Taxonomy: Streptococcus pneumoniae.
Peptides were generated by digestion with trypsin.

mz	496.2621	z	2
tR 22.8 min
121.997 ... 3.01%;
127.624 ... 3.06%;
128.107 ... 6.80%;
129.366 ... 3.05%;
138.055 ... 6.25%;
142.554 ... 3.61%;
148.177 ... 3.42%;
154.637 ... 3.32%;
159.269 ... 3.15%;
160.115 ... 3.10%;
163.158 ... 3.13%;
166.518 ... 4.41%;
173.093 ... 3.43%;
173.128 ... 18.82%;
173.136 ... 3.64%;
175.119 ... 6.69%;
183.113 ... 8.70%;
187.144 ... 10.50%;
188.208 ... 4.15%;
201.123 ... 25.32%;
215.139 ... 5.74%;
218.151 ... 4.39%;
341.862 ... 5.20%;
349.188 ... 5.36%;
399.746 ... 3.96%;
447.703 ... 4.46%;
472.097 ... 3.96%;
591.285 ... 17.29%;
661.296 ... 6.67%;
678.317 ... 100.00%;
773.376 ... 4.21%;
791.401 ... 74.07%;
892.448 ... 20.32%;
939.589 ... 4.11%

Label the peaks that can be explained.
y1 +R (175.119), y5 (591.285), y6 +S (678.317), y7 +I (791.401), y8 +T (892.448), b2 +VT (201.123), y6-NH3 (661.296), b2-H2O (183.113), a2 (173.128), internal-TI-CO (187.144), internal-TI (215.139)

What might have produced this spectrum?
VTISSNTNR
Posterior probability: 99%
Could also be: n/a